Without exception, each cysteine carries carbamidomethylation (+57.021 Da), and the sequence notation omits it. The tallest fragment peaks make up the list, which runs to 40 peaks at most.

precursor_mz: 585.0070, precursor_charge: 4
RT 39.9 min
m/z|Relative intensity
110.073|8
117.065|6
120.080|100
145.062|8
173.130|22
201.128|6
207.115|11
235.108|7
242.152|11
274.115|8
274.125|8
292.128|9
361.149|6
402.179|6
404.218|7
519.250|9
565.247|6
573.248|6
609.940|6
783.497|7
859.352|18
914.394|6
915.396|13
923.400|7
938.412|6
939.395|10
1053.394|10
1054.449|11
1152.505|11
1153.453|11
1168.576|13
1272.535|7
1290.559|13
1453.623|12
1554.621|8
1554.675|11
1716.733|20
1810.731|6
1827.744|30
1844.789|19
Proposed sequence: GSFSIQYTYHVDAN(-nh3)DHDQTR (moderate)
Peak annotations: 404.218 is y3 | 519.250 is y4 | 939.395 is y8 | 1290.559 is y11 | 1453.623 is y12 | 1554.675 is y13 | 859.352 is y14++ | 573.248 is y14+++ | 923.400 is y15++ | 145.062 is b2 | 292.128 is b3 | 1272.535 is y11-H2O | 1827.744 is y15-H2O | 914.394 is y15-H2O++ | 274.115 is b3-H2O | 361.149 is b4-H2O | 117.065 is a2 | 207.115 is int. SF-CO | 235.108 is int. SF | 242.152 is int. IQ | 402.179 is int. TYH | 565.247 is int. YTYH | 110.073 is H immonium | 120.080 is F immonium

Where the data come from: The study covers Pan troglodytes and Pongo pygmaeus. Proteins were proteolysed with trypsin. Acquisition instrument: Orbitrap Fusion.